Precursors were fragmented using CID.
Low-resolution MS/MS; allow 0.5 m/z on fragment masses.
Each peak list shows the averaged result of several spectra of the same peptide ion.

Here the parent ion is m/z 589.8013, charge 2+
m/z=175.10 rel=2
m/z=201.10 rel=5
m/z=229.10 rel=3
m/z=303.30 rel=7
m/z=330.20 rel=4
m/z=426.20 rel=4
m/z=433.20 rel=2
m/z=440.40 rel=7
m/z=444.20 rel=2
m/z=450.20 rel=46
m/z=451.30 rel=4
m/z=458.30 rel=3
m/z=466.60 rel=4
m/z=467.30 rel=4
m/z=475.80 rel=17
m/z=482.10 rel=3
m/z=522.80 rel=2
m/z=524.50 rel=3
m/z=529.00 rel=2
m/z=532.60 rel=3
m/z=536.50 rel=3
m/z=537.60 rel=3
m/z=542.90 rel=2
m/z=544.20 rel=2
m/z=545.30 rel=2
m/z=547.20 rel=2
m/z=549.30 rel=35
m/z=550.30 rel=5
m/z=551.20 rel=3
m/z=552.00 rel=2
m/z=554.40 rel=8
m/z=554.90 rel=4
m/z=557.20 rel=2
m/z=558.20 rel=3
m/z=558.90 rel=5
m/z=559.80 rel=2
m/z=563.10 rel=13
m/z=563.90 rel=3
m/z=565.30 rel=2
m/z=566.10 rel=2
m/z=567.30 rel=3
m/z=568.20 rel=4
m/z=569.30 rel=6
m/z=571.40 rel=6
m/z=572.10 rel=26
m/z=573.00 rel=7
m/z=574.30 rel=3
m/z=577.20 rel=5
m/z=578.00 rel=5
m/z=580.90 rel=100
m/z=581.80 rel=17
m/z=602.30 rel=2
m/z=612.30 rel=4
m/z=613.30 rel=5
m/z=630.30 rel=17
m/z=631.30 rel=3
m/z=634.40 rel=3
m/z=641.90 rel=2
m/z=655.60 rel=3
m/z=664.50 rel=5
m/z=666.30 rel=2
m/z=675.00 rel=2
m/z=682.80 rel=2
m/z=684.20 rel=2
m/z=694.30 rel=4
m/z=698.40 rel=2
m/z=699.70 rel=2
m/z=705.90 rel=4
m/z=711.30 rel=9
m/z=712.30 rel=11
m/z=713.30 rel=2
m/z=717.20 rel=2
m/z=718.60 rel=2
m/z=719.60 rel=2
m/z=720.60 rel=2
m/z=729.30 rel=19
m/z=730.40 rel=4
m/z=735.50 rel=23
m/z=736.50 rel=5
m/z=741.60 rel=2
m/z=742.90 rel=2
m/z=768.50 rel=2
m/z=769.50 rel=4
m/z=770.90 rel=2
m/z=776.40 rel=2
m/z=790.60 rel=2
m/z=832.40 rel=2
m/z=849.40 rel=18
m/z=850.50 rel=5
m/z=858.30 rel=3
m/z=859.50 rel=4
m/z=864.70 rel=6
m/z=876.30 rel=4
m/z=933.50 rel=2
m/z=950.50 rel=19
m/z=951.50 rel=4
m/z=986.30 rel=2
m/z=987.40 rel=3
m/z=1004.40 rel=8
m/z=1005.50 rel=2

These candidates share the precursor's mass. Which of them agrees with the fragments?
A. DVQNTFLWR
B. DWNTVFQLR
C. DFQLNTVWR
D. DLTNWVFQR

Candidate D: DLTNWVFQR. b and y ions that find a matching peak: 4 for A, 4 for B, 6 for C and 16 for D.

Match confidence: 0.99
Fragment annotation:
175.10: y1
303.30: y2
450.20: y3
549.30: y4
735.50: y5
849.40: y6
950.50: y7
475.80: y7^2
229.10: b2
330.20: b3
444.20: b4
630.30: b5
729.30: b6
1004.40: b8
433.20: y3-NH3
426.20: b4-H2O
612.30: b5-H2O
613.30: b5-NH3
711.30: b6-H2O
712.30: b6-NH3
987.40: b8-NH3
201.10: a2
580.90: p-H2O^2
451.30: y3 iso1
550.30: y4 iso1
631.30: b5 iso1
713.30: b6-NH3 iso1
730.40: b6 iso1
736.50: y5 iso1
850.50: y6 iso1
951.50: y7 iso1
1005.50: b8 iso1